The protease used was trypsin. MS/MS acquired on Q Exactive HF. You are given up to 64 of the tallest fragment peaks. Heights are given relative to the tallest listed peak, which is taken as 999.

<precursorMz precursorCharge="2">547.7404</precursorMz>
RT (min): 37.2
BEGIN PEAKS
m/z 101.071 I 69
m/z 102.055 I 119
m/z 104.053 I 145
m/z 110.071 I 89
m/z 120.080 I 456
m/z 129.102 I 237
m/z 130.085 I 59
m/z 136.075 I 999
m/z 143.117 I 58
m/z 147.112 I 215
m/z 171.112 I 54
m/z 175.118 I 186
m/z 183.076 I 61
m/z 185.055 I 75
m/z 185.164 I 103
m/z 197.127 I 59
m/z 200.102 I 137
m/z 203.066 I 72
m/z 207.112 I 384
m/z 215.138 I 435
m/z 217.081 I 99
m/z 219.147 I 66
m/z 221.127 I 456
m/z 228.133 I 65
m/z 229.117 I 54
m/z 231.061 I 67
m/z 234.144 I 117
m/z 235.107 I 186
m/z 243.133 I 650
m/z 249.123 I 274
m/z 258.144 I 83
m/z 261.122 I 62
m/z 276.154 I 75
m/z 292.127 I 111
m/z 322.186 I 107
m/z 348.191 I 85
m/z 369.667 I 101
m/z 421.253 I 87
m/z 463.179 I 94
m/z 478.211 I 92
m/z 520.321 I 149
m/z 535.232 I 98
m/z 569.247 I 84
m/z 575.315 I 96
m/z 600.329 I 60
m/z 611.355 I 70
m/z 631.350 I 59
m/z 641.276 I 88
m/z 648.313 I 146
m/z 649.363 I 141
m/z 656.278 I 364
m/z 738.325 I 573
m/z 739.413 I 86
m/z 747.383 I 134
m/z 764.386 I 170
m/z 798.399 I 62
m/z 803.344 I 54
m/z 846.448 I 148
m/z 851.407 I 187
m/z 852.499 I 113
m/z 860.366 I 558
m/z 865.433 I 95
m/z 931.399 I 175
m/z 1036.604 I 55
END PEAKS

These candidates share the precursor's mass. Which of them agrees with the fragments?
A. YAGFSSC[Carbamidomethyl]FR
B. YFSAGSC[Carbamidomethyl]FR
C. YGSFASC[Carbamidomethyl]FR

A
Matching the b and y ions to the spectrum gives 9 for A, 4 for B and 4 for C.

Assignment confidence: confident, 99%
Fragment annotation: 120.080: immonium F, 136.075: immonium Y, 175.118: y1, 207.112: a2, 235.107: b2, 292.127: b3, 322.186: y2, 569.247: y4, 656.278: y5, 803.344: y6, 860.366: y7, 931.399: y8